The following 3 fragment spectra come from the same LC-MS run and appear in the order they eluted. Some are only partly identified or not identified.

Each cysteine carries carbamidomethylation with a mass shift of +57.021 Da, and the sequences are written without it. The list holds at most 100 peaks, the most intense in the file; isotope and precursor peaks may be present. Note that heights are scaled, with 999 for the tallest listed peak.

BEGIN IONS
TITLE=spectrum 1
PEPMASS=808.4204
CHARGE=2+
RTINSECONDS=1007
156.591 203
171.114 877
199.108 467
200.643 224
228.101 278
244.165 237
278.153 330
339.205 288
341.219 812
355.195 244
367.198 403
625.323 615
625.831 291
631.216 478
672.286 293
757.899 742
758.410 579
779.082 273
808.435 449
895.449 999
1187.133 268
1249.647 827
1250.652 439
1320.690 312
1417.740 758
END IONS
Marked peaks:
244.165  y2 +PK
341.219  y3 +P
895.449  y9
1249.647  y12 +PK[Formyl]T
625.323  y12++
1320.690  y13 +A
1417.740  y14 +P
757.899  y15++ +P
199.108  b2 +TP
367.198  b4 +PA
278.153  b3-H2O
171.114  a2
339.205  a4
1250.652  y12 M+1
What it could be: {"TPPAPK[Formyl]TPPSSGEPPK": 0.40, "something else": 0.60}

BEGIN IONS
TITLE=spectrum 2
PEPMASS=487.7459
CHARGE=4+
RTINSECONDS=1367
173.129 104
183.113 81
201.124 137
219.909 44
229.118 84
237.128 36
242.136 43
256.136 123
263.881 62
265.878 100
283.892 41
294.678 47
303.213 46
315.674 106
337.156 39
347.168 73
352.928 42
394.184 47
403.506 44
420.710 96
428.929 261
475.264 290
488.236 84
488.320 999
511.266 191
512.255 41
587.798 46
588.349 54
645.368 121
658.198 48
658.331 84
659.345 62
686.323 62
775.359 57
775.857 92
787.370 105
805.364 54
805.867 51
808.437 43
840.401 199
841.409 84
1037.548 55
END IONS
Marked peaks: none
What it could be: unassigned

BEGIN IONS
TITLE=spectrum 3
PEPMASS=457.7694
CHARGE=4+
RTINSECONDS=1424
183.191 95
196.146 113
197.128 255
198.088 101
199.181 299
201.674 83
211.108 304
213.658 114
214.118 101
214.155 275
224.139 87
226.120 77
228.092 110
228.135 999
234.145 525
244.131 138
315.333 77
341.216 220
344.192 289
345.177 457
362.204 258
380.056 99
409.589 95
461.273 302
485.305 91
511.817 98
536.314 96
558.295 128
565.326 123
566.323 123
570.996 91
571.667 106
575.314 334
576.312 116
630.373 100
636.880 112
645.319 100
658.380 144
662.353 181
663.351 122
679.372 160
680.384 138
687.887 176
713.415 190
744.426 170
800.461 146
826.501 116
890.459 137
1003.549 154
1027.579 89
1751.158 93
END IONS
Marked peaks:
234.145  y2 +SK
362.204  y3 +Q
461.273  y4 +V
575.314  y5 +N
662.353  y6 +S
890.459  y8 +DL
1003.549  y9 +L
630.373  y11++ +KK
687.887  y12++ +N[Deamidated]
744.426  y13++ +I
228.135  b2 +VQ
341.216  b3 +I
344.192  y3-H2O
345.177  y3-NH3
558.295  y5-NH3
645.319  y6-NH3
679.372  y12-NH3++
211.108  b2-NH3
214.118  int. NV
244.131  int. N[Deamidated]K
576.312  y5 M+1
663.351  y6 M+1
What it could be: {"VQIIN[Deamidated]KKLDLSNVQSK": 0.90}
Molecular formula: C80H142N22O26 | Bonds covered: 11 of 15 | Protein's organism: Homo sapiens

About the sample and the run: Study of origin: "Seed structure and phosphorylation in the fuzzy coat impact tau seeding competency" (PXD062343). Source species: Homo sapiens. Sample conditions: treatment: SAPK4 (MAPK13) kinase. enzyme=trypsin. The instrument in this experiment was Orbitrap Exploris 480; ions were fragmented by HCD.